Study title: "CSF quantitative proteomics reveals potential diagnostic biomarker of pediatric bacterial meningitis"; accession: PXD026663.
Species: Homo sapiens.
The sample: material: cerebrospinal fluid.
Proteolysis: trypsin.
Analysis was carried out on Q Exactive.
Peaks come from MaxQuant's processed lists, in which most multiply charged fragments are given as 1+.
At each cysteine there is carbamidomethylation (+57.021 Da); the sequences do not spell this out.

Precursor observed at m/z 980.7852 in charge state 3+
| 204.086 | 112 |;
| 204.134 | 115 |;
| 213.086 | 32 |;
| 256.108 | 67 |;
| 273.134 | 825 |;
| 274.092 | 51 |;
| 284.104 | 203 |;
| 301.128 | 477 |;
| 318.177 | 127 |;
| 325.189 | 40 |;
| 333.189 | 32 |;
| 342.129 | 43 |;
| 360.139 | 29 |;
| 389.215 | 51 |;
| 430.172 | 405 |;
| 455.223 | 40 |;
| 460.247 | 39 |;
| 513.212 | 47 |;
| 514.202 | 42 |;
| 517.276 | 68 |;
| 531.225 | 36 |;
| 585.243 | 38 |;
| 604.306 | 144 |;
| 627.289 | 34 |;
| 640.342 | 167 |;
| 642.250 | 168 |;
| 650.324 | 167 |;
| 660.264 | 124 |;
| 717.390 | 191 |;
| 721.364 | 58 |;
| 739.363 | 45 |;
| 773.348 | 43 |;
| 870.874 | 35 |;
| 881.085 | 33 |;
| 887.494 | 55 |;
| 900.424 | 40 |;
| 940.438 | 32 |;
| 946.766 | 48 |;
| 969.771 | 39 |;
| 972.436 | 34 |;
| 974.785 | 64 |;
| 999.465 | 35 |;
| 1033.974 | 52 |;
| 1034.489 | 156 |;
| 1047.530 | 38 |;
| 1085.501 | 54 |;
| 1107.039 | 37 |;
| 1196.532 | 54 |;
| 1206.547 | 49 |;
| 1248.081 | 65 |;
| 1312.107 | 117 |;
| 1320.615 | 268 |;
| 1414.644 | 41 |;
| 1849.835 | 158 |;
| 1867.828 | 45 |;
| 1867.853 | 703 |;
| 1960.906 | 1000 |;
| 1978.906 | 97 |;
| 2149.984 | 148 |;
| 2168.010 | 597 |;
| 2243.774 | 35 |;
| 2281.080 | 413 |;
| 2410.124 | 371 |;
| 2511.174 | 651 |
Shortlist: {"NWETEITAQPDGGKTENCAVLSGAANGK with a sodium ion in place of a proton (+21.982 Da); the site is not settled": "90%"}
Protein's organism: Homo sapiens
Precursor neutral mass: 2939.334 Da
Assigned peaks: 273.134 = a2, 1867.853 = y19, 2511.174 = y25, 2168.010 = y22, 301.128 = b2, 2281.080 = y23, 430.172 = b3, 2410.124 = y24, 1320.615 = y26 2+, 284.104 = b2-NH3, 717.390 = y8, 642.250 = b5-H2O, 1849.835 = y19-H2O, 2149.984 = y22-H2O, 604.306 = y7, 318.177 = y3, 660.264 = b5, 1312.107 = b25 2+, 204.134 = y2, 1978.906 = y20-NH3, 517.276 = y6, 974.785 = prec-H2O 3+, 887.494 = y10, 1033.974 = y21 2+, 389.215 = y4, 513.212 = b4-H2O, 773.348 = b6, 342.129 = internal ETE-H2O, 514.202 = b4-NH3, 460.247 = y5, 1047.530 = y11, 531.225 = b4, 360.139 = internal ETE